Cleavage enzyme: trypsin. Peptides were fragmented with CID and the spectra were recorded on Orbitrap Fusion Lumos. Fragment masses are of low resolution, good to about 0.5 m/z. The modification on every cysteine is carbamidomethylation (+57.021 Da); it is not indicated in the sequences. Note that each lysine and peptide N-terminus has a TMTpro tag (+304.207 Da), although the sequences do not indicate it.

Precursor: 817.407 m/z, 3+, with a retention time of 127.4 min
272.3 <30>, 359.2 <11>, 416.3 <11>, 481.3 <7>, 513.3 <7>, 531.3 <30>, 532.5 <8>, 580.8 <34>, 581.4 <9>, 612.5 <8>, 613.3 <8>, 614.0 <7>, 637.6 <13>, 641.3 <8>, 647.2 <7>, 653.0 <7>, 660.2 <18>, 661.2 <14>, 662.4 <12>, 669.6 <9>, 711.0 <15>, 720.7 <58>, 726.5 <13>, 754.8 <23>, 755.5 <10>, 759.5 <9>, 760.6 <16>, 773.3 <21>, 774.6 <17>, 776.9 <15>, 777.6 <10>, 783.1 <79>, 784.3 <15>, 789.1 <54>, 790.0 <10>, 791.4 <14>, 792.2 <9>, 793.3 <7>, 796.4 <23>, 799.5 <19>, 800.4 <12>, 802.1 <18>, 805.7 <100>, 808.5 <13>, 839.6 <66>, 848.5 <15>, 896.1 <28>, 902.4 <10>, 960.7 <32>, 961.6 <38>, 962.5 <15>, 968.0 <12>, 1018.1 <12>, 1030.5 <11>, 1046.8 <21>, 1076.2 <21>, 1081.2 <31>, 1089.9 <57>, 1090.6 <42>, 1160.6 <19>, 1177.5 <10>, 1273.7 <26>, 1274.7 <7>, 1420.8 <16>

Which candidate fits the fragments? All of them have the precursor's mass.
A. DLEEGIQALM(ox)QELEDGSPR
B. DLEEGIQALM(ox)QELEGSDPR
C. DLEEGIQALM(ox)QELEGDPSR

DLEEGIQALM(ox)QELEDGSPR (A). Matched b and y ions: 18 for A, 16 for B and 16 for C.

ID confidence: 99%
Peak assignments:
272.3 → y2
359.2 → y3
416.3 → y4
481.3 → b6^2
513.3 → y5-H2O
531.3 → y5
532.5 → y5 13C
637.6 → b9^2
660.2 → y6
711.0 → b10^2
773.3 → y7
791.4 → b4
792.2 → b4 13C
802.1 → y14^2
839.6 → b12^2
848.5 → b5
896.1 → b13^2
902.4 → y8
960.7 → b14^2
961.6 → b6
962.5 → b6 13C
1018.1 → b15^2
1030.5 → y9
1046.8 → b16^2
1081.2 → b17-H2O^2
1089.9 → b17^2
1160.6 → b8
1177.5 → y10
1273.7 → b9
1274.7 → b9 13C
1420.8 → b10